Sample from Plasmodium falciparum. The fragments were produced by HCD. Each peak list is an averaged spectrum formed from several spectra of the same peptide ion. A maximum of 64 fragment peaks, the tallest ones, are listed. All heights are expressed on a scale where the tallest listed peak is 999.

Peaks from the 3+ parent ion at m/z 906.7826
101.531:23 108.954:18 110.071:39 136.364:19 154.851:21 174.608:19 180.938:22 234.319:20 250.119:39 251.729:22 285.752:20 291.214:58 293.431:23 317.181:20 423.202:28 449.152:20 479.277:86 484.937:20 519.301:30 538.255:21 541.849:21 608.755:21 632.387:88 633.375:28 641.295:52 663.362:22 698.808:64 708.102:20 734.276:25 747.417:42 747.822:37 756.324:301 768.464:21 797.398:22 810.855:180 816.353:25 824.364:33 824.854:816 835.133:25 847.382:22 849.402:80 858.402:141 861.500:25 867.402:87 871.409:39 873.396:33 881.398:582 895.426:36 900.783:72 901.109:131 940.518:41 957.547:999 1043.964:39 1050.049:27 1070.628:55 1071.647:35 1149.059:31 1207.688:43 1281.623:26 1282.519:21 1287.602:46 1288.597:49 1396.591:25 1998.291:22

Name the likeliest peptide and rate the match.
(itraq4)-YDENNK(itraq4)NDDDHIPLDLNNK(itraq4)
Confidence in the match: confident

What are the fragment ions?
y7 957.547
b11 2+ 824.854
b12 2+ 881.398
b10 2+ 756.324
parent-NH3 3+ 901.109
y4 632.387
y7 2+ 479.277
parent-H2O 3+ 900.783
b9 2+ 698.808
y1 291.214
y8 1070.628
b8 2+ 641.295
y9 1207.688
y5 747.417
y7-NH3 940.518
immonium H 110.071
b15 2+ 1043.964
b10-NH3 2+ 747.822
y8 isotope 1071.647
y3 519.301
b2 423.202
b11-NH3 2+ 816.353
b9 1396.591